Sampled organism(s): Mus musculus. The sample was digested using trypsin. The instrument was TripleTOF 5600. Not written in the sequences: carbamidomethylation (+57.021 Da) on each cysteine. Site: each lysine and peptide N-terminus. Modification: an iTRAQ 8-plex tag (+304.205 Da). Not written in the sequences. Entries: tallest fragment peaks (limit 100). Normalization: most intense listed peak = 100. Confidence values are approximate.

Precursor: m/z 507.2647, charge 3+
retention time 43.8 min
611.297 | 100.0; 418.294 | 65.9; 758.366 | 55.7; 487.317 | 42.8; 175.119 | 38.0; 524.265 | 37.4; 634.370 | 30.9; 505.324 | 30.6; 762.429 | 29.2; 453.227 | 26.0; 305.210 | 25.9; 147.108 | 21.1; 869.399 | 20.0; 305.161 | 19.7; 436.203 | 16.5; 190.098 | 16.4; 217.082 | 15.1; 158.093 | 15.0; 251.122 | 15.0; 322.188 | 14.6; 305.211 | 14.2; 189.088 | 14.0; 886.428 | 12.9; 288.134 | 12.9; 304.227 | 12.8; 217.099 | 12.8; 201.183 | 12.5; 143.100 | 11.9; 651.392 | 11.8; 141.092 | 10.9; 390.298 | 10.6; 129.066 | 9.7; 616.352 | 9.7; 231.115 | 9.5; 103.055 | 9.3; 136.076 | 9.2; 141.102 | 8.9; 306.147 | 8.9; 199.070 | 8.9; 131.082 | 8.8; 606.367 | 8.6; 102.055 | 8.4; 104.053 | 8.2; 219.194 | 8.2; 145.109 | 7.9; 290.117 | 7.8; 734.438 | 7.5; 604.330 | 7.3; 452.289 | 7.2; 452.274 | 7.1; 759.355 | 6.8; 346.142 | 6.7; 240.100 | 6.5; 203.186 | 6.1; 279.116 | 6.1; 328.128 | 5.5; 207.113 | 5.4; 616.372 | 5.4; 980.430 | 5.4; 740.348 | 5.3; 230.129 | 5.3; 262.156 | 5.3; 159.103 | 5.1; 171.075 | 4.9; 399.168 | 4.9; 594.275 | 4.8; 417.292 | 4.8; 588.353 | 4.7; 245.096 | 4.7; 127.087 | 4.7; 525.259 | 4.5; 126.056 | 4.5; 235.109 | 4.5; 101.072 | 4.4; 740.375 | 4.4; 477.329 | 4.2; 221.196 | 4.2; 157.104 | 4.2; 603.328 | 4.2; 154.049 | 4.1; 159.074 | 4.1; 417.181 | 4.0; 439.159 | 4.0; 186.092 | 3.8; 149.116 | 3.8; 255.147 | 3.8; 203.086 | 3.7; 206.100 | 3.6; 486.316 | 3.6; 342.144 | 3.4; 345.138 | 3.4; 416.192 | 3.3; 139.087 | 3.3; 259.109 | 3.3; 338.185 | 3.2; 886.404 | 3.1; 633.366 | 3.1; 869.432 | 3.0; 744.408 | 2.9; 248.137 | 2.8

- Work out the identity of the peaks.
  175.119,y1
322.188,y2
453.227,y3
524.265,y4
611.297,y5
758.366,y6
886.428,y7
418.294,b1
505.324,b2
634.370,b3
762.429,b4
158.093,y1-NH3
305.161,y2-NH3
436.203,y3-NH3
594.275,y5-NH3
740.348,y6-H2O
869.399,y7-NH3
487.317,b2-H2O
390.298,a1
477.329,a2
734.438,a4
131.082,internal SA-CO
159.074,internal SA
189.088,internal SE-CO
199.070,internal SE-H2O
203.086,internal AM
207.113,internal FS-CO
217.082,internal SE
217.099,internal FS-H2O
235.109,internal FS
251.122,internal MF-CO
279.116,internal MF
288.134,internal FSA-H2O
290.117,internal SAM
306.147,internal FSA
345.138,internal SEQ
101.072,imm. Q
102.055,imm. E
104.053,imm. M
305.211,whole tag

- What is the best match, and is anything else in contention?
  1. ISEQFSAMFR (confidence 0.99)

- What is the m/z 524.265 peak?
  m/z 524.265 is identified as y4, representing the last 4 residues (AMFR), charge 1+.